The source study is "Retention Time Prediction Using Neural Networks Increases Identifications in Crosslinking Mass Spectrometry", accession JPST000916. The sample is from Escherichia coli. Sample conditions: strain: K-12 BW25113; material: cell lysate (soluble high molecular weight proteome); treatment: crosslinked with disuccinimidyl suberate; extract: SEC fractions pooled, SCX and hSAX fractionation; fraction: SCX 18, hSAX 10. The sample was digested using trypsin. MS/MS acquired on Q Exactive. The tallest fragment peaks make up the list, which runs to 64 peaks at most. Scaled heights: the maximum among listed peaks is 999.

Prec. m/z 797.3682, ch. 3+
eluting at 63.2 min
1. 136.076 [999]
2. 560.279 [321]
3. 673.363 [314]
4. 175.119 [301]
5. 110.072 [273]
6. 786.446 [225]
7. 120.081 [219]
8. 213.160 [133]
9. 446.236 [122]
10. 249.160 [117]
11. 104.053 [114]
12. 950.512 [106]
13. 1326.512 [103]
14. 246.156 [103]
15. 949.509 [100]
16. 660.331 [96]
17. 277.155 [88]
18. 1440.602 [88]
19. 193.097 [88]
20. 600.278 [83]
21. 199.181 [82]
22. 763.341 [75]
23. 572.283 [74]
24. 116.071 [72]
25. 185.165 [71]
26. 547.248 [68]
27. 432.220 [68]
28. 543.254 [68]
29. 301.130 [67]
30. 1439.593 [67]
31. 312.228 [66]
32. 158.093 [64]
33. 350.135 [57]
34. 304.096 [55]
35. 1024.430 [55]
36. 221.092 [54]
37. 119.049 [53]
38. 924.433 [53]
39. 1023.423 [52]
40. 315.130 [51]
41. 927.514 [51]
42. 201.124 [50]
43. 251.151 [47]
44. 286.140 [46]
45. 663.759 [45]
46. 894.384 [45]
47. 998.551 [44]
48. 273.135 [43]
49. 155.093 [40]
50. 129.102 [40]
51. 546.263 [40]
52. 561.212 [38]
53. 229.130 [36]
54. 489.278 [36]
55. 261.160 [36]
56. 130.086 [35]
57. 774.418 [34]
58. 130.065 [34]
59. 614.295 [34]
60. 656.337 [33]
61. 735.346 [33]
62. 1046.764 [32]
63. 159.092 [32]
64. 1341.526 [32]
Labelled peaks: Imm-Y (136.076), y1 (175.119), Imm-H (110.072), Imm-M (104.053), y2 (246.156), a2 (193.097), b5 (600.278), b6 (763.341), a5 (572.283), y4 (432.220), int YELH (543.254), y1-NH3 (158.093), b3 (350.135), b8 iso1 (1024.430), b2 (221.092), b8 (1023.423), int GDL (286.140), b7 (894.384), y5 (546.263), int HYME (561.212), y2-NH3 (229.130), a6 (735.346)
Match: GYELHYMEM[+15.9949]GDLYLINGEAR, 99%
Mods: oxidation on M9 | Precursor error: +4.6 ppm | Explained intensity: 45% | Cleavages seen: 10 of 19 | Taxon: Escherichia coli | Order not shown by the fragments: G1-Y2, L4-H5, M9-I15, G17-E18